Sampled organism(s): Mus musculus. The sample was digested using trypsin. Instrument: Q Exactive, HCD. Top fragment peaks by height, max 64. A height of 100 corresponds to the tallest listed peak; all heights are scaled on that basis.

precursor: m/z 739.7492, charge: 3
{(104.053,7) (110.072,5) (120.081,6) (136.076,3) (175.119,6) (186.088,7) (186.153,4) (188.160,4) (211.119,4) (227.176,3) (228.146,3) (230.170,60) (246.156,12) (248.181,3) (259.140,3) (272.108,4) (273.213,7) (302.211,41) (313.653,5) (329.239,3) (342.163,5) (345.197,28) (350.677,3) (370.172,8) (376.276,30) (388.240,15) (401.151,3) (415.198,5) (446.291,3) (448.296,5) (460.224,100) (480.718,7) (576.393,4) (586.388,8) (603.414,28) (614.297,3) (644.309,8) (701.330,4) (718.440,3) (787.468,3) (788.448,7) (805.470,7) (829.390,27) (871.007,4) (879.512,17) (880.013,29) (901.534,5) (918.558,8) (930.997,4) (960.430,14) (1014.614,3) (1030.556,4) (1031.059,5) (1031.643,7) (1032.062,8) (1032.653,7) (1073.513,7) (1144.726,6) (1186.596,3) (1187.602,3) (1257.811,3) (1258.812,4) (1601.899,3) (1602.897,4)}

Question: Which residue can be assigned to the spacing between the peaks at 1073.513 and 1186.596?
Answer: Spacing 113.083 -> leucine or isoleucine (L/I), residue mass 113.084.

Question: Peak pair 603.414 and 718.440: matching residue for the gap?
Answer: Delta = 115.026; match: aspartate (D) (residue mass 115.027).

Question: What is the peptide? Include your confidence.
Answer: [+229.1629]-DDPSGQMLLLLSDARK[+229.1629] (very high)

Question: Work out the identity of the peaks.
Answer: imm M at 104.053, int. GQ at 186.088, int. LL at 227.176, int. AR at 228.146, tag ion at 230.170, y3^2 at 302.211, b1 at 345.197, int. PSGQ at 370.172, y1 at 376.276, b2 at 460.224, y3-17 at 586.388, y3 at 603.414, int. PSGQML at 614.297, b4 at 644.309, b5 at 701.330, y4 at 718.440, y12^2 at 787.468, y5-17 at 788.448, y5 at 805.470, b6 at 829.390, y14^2 at 879.512, y14^2 M+1 at 880.013, y6-17 at 901.534, y6 at 918.558, b7 at 960.430, y7-17 at 1014.614, y7 at 1031.643, y7 M+1 at 1032.653, b8 at 1073.513, y8 at 1144.726, b9 at 1186.596, b9 M+1 at 1187.602, y9 at 1257.811, y9 M+1 at 1258.812